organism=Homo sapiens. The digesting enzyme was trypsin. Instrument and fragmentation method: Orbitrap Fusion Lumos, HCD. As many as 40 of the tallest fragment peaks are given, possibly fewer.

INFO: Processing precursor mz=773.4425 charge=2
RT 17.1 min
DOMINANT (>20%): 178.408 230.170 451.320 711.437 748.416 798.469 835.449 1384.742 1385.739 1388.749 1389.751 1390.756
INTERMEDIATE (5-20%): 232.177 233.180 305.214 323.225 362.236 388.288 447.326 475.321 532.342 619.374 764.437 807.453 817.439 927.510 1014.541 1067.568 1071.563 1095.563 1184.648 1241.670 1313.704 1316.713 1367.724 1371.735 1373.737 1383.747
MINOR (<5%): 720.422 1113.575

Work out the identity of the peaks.
451.320: y1 +K(+304.21)
711.437: y3 +PY
798.469: y4 +S
927.510: y5 +E
1014.541: y6 +S
1071.563: y7 +G
1184.648: y8 +L
362.236: b1 +(+304.21)-G
475.321: b2 +L
532.342: b3 +G
619.374: b4 +S
748.416: b5 +E
835.449: b6 +S
1095.563: b8 +PY
817.439: b6-H2O
447.326: a2
720.422: a5
807.453: a6
1067.568: a8
764.437: prec-H2O^2
305.214: cleaved tag

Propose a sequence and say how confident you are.
(+304.21)-GLGSESPYK(+304.21) (confident)